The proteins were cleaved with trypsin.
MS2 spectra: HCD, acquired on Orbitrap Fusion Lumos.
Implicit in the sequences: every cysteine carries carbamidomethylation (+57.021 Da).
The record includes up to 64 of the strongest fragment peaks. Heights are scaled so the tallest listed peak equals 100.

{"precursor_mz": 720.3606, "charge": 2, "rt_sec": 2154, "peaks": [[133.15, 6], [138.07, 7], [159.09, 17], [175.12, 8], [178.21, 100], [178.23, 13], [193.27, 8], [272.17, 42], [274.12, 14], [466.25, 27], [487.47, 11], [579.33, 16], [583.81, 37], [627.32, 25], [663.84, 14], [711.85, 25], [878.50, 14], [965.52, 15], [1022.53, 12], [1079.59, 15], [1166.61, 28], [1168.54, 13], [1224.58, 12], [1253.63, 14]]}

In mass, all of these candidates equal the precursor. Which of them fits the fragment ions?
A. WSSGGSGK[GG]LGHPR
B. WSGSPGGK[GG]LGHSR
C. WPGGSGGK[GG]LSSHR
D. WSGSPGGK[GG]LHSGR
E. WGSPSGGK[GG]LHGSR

Result: A, WSSGGSGK[GG]LGHPR. b and y ions with a match: 14 for A, 7 for B, 3 for C, 7 for D and 3 for E.

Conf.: firm, 99%
Explained peaks: 272.17 y2 | 583.81 y11++ | 1166.61 y11 | 466.25 y4 | 711.85 precursor-NH3++ | 627.32 y12++ | 159.09 immonium W | 579.33 y5 | 1079.59 y10 | 965.52 y8 | 274.12 b2 | 878.50 y7 | 1253.63 y12 | 1168.54 b11 | 1022.53 y9 | 175.12 y1